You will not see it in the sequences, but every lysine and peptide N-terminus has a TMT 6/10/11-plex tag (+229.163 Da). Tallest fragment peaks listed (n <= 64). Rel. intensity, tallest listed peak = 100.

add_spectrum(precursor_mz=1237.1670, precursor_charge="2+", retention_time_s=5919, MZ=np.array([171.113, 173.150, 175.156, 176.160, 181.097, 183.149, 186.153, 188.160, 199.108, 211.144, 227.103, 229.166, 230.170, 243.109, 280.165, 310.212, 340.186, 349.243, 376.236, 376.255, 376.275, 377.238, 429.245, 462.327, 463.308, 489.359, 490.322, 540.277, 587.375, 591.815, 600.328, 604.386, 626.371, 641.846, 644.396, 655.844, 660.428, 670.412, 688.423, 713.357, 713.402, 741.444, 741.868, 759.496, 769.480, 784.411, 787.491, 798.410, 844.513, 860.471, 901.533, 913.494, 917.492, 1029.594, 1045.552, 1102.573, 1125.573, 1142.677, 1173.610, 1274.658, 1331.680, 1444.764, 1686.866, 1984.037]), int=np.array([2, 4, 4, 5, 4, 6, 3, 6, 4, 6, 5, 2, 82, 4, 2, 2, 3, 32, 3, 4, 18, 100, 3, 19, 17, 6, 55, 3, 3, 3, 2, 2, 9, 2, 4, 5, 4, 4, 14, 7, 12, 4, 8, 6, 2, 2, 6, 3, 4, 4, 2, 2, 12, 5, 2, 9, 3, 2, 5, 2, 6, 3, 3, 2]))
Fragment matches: 376.28 y1, 463.31 y2, 626.37 y3, 713.40 y4, 860.47 y5, 917.49 y6, 1045.55 y7, 1102.57 y8, 1173.61 y9, 1274.66 y10, 1331.68 y11, 1444.76 y12, 1686.87 y15, 1984.04 y18, 377.24 b1, 490.32 b2, 587.38 b3, 688.42 b4, 787.49 b5, 844.51 b6, 901.53 b7, 1029.59 b8, 1142.68 b9, 670.41 b4-H2O, 769.48 b5-H2O, 349.24 a1, 462.33 a2, 660.43 a4, 759.50 a5, 171.11 internal LG, 181.10 internal PT-H2O, 183.15 internal LP-CO, 199.11 internal PT, 211.14 internal LP, 243.11 internal GGQ, 540.28 internal PTVGGQ, 230.17 cleaved tag
Suggested sequence: FLPTVGGQLGTAGQGFSYSK, 99%
Modifications: only the fixed ones; Calculated mass: 2472.3419 Da; Precursor mass error: -9.1 ppm; Bond coverage: 19 of 19; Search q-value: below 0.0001; Residues the ladder does not order: none

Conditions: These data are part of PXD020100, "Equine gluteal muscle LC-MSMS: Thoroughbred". Derived from Equus caballus. Snap-frozen gluteus medius lysed in RIPA with protease inhibitors, FASP trypsin digestion, TMT11 labelling, fractionation, 125 min PepMap RSLC nanoLC, Q Exactive HF-X, top-20 HCD (120k MS1, 45k MS2). Proteins were cut into peptides with trypsin.